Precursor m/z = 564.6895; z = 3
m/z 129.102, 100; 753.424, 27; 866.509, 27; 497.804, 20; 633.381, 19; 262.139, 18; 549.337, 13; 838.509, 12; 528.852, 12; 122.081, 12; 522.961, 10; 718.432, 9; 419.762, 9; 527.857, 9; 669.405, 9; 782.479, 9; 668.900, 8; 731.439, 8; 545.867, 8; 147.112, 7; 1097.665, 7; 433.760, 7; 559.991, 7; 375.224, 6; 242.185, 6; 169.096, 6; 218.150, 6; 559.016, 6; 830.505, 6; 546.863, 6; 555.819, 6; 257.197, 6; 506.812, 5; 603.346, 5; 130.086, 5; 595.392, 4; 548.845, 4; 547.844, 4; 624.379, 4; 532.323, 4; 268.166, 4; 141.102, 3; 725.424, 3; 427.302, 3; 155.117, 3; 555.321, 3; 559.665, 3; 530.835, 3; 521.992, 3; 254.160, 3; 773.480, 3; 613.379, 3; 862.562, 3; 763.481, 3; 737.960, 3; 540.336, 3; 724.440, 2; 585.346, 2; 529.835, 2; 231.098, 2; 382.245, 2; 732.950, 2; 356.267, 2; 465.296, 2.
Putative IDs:
#1 KKVAPAPAVVKKQEAK	firm, 99%
Elemental formula: C77H138N22O20
Explained intensity: 51%
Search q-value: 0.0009
Observed mass: 1691.047 Da
Labelled peaks: 129.102 is b2²⁺, 633.381 is y12²⁺, 549.337 is y10²⁺, 718.432 is y14²⁺, 669.405 is y13²⁺ M+1, 782.479 is y15²⁺, 668.900 is y13²⁺, 731.439 is y6, 147.112 is y1, 1097.665 is y10, 169.096 is int AP, 218.150 is y2, 559.016 is prec-NH3³⁺, 830.505 is y7, 257.197 is b2, 603.346 is y5, 130.086 is y1-NH3, 595.392 is b6, 624.379 is y12-H2O²⁺, 268.166 is int VAP, 141.102 is int AP-CO, 427.302 is b4, 521.992 is y15³⁺, 773.480 is b15²⁺, 763.481 is b8, 737.960 is b14²⁺, 540.336 is y10-H2O²⁺, 382.245 is b8²⁺, 356.267 is b3, 465.296 is y8²⁺

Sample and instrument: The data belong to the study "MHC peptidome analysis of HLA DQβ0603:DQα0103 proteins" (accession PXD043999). The biological material was derived from Homo sapiens. The sample: material: EBV-transformed B cell line, HLA-DQ peptidome. Digestion: none; peptides measured without protease treatment. Setup: Q Exactive, HCD.